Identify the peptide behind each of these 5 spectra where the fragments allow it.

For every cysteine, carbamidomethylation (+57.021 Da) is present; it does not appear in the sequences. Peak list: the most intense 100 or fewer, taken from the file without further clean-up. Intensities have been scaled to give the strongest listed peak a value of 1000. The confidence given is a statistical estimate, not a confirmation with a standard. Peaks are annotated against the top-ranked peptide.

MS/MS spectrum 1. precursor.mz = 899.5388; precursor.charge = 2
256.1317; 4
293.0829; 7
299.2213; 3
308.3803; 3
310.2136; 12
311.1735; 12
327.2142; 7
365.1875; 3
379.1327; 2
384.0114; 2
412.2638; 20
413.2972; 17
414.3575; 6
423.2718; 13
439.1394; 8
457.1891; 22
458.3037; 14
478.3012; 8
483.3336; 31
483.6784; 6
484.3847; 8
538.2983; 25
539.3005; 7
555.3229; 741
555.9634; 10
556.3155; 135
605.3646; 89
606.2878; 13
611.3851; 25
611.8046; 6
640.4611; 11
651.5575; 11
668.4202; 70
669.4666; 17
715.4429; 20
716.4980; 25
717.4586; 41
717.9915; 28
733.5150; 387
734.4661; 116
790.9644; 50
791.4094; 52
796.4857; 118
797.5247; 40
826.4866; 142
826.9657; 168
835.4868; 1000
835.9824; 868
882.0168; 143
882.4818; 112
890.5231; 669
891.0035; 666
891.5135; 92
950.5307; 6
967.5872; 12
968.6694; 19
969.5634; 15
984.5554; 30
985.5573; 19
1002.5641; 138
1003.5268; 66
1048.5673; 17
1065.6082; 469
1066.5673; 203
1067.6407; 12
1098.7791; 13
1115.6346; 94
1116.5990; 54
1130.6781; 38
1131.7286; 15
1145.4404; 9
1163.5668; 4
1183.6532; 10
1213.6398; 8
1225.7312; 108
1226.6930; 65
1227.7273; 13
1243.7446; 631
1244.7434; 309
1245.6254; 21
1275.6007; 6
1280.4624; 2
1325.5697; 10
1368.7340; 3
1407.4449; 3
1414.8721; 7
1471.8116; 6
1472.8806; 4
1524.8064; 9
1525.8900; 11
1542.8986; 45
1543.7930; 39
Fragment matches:
y4 478.3012
y9 1002.5641
y10 1130.6781
y11 1243.7446
y14 1542.8986
b3 327.2142
b5 555.3229
b6 668.4202
b7 796.4857
b10 1065.6082
b14 2+ 790.9644
b15 2+ 826.4866
y9-H2O 984.5554
y11-H2O 1225.7312
y11-NH3 1226.6930
y14-NH3 1525.8900
b4-NH3 423.2718
b5-NH3 538.2983
b10-NH3 1048.5673
a3 299.2213
precursor-H2O 2+ 890.5231
precursor-NH3 2+ 891.0035
b5-NH3 isotope 539.3005
precursor-NH3 2+ isotope 891.5135
y9-H2O isotope 985.5573
y11 isotope 1244.7434
Sequence: VRALDLKPGDRVLFAK (prob. 0.99)
Chemical formula: C82H140N24O21
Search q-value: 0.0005
Measured neutral mass: 1797.063 Da

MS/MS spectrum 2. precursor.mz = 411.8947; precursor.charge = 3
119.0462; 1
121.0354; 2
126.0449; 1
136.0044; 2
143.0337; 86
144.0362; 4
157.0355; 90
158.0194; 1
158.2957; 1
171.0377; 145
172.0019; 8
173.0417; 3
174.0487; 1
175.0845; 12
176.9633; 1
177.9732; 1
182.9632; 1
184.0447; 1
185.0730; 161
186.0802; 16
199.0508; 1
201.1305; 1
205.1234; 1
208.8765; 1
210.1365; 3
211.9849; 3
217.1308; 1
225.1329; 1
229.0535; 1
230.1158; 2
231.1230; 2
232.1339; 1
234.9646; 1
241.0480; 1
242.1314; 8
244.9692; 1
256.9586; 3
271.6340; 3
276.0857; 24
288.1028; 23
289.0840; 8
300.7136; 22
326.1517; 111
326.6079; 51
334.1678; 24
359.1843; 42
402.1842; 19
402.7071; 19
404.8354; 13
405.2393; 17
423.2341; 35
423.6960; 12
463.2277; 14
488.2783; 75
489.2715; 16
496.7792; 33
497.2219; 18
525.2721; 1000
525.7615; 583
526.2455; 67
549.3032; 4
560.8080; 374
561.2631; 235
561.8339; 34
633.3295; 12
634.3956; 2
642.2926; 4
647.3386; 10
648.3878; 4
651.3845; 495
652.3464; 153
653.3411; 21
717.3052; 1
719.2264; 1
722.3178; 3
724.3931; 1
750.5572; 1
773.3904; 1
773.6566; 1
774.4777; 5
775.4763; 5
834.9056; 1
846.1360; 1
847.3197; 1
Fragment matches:
y7 2+ 423.2341
y8 2+ 496.7792
y9 2+ 525.2721
y10 2+ 560.8080
Sequence: IAGFQGRVETR (prob. 0.90)
Chemical formula: C53H88N18O16
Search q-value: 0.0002
Measured neutral mass: 1232.662 Da

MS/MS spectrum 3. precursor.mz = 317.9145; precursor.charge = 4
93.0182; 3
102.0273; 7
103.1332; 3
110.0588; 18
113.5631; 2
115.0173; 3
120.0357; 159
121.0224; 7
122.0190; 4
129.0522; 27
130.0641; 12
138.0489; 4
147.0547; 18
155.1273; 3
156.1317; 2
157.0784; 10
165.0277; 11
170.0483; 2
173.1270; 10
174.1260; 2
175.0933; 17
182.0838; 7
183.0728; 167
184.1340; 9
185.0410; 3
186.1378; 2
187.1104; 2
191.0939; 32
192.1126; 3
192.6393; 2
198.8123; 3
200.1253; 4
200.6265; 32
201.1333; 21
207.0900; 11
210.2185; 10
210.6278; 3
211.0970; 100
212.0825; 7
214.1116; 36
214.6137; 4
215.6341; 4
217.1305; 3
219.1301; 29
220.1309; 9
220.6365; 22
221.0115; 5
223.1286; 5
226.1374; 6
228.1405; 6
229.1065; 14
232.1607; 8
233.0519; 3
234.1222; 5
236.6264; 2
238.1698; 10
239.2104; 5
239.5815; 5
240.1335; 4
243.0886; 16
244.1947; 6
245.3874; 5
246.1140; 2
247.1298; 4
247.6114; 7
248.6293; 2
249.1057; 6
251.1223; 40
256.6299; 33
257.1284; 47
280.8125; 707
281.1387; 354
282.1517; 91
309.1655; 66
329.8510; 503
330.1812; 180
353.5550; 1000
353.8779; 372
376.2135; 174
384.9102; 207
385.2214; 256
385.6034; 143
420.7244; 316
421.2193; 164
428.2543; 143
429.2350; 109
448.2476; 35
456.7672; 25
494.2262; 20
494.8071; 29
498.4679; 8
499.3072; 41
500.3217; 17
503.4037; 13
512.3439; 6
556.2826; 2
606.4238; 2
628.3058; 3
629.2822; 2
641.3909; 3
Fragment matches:
y6 3+ 257.1284
y7 2+ 420.7244
y7 3+ 280.8125
y8 3+ 329.8510
b3 282.1517
b4 429.2350
b6 629.2822
y2-NH3 2+ 130.0641
y6-H2O 2+ 376.2135
y8 3+ isotope 330.1812
y7 2+ isotope 421.2193
Sequence: [Gln->pyro-Glu]-QVAFAEHAREK (prob. 0.85)
Chemical formula: C56H85N17O17
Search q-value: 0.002
Measured neutral mass: 1267.629 Da

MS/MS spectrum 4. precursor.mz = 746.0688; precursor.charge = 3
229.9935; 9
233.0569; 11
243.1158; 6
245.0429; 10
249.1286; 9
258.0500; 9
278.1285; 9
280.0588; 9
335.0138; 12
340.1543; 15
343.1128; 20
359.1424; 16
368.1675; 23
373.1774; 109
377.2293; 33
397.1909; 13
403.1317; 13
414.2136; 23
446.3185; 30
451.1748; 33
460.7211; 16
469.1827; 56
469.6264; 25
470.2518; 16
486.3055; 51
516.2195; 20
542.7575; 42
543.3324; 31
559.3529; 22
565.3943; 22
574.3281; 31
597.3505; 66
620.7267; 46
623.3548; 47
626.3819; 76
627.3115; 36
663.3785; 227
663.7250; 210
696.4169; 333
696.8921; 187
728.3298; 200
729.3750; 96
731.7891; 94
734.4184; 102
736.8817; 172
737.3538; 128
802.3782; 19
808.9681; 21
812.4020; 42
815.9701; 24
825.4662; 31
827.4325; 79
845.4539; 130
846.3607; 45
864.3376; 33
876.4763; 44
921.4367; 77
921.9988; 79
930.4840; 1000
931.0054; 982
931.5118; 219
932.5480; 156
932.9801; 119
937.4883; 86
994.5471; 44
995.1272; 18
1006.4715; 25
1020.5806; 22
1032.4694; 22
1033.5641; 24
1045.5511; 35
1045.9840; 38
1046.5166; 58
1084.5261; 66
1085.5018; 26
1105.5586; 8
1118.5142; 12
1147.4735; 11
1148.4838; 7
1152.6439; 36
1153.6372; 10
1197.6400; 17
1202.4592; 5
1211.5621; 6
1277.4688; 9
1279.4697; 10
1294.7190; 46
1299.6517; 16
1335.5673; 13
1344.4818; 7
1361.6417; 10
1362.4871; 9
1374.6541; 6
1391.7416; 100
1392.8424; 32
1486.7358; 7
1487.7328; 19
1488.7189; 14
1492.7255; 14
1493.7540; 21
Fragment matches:
y4 486.3055
y5 623.3548
y7 937.4883
y9 1197.6400
y10 1294.7190
y11 1391.7416
y17 2+ 930.4840
y18 2+ 994.5471
b2 249.1286
b3 377.2293
b9 845.4539
b12 1152.6439
b19 2+ 1045.5511
y17-NH3 2+ 921.9988
b7-H2O 627.3115
b9-H2O 827.4325
b12 isotope 1153.6372
Sequence: FTKPGGGVTPPIFWQHLPEK (prob. 0.99)
Chemical formula: C108H158N26O26
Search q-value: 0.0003
Measured neutral mass: 2235.185 Da

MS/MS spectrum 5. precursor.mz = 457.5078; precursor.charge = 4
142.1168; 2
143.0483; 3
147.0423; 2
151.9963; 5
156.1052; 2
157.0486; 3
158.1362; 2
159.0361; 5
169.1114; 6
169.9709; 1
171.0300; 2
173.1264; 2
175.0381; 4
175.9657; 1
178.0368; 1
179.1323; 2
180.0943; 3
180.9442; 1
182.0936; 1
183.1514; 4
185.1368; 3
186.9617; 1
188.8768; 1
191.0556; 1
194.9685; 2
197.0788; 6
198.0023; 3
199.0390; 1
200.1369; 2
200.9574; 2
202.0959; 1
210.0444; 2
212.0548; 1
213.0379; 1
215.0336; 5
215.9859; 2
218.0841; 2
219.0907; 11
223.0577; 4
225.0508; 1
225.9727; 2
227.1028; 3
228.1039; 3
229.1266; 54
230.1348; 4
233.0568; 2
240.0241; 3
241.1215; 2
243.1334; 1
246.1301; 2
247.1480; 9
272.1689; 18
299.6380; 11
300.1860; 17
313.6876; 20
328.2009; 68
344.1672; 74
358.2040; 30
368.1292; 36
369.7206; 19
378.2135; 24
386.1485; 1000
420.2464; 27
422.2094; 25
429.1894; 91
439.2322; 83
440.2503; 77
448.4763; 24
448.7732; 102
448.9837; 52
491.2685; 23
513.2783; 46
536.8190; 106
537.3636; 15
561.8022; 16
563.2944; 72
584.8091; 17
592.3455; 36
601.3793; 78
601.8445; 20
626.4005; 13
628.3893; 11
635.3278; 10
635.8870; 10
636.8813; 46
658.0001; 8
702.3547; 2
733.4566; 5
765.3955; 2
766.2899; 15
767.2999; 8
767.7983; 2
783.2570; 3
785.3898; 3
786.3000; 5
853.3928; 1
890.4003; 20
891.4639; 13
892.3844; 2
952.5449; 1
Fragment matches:
y9 2+ 536.8190
y9 3+ 358.2040
b4 513.2783
b5 2+ 313.6876
b6 2+ 378.2135
y5-H2O 2+ 328.2009
y7-H2O 2+ 420.2464
y10-H2O 2+ 592.3455
Sequence: RLENLESQIAELQRK (prob. 0.60)
Measured neutral mass: 1826.002 Da

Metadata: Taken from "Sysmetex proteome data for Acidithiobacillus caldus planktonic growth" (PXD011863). Species of origin: Acidithiobacillus caldus. Part of a biomining project studying planktonic and mineral-attached (biofilm) cells of acidophilic bacteria during chalcopyrite bioleaching, alone or in combinations and inoculation orders. This dataset holds proteomes of planktonic Acidithiobacillus caldus cells. Peptides were produced with trypsin as the protease. These spectra were measured on LTQ Orbitrap Elite. Fragment m/z values are singly charged equivalents where a charge could be assigned, and as recorded otherwise.